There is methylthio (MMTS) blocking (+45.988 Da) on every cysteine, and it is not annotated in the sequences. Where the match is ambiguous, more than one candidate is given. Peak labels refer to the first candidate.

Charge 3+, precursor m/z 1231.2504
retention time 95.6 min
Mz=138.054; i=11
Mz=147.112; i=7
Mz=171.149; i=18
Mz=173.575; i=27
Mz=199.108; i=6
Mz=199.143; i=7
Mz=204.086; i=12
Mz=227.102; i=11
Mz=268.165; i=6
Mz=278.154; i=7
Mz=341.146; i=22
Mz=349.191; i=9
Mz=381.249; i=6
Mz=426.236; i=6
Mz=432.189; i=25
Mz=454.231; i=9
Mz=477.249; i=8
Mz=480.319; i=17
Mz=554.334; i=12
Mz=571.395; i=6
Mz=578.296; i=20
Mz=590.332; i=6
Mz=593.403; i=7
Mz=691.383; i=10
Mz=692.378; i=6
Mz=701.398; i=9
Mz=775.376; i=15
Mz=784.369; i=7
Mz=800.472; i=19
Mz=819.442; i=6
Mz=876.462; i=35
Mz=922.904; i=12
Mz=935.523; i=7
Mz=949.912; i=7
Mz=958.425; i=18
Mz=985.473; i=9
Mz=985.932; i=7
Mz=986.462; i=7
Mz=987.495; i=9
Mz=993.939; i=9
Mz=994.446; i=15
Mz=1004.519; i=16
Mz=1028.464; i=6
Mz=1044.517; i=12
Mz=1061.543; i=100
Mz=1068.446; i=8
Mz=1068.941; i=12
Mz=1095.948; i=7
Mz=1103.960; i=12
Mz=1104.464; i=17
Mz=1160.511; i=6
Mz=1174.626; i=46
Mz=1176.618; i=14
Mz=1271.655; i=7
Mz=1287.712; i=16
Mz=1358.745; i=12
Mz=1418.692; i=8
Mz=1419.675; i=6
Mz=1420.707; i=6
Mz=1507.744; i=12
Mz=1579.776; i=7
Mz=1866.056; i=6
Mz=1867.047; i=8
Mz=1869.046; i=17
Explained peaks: y1 +K at 147.112 | y2 +M at 278.154 | y3 +A at 349.191 | y4 +Q at 477.249 | y5 +T at 578.296 | y6 +L at 691.383 | y7 +Q at 819.442 | y8 +G at 876.462 | y9 +Q at 1004.519 | y10 +G at 1061.543 | y11 +I at 1174.626 | y12 +L at 1287.712 | y13 +A at 1358.745 | y14 +C at 1507.744 | b2 +VV at 199.143 | y9-NH3 at 987.495 | y10-NH3 at 1044.517 | a2 at 171.149 | int PE-CO at 199.108 | int PE at 227.102 | int PEN at 341.146 | int TQAM at 432.189 | int PENL at 454.231
Suggested sequence: VVPENLGLQEGTHELCYNAACALIGQGQLTQAMK
Certainty: probable, 90%
Chemical formula: C156H255N43O50S5
Precursor error: -1.2 ppm
Intensity explained: 51%
Backbone bonds with an ion: 15 of 33
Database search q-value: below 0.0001
Protein's organism: Mus musculus

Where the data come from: Taxon: Mus musculus. Sample details: material: lacrimal gland; strain: BALB/c; health: healthy control; time: 38 weeks of age; extract: urea lysate, S-Trap tryptic digest. Digest: trypsin. Data were collected with HCD fragmentation on Orbitrap Fusion ETD.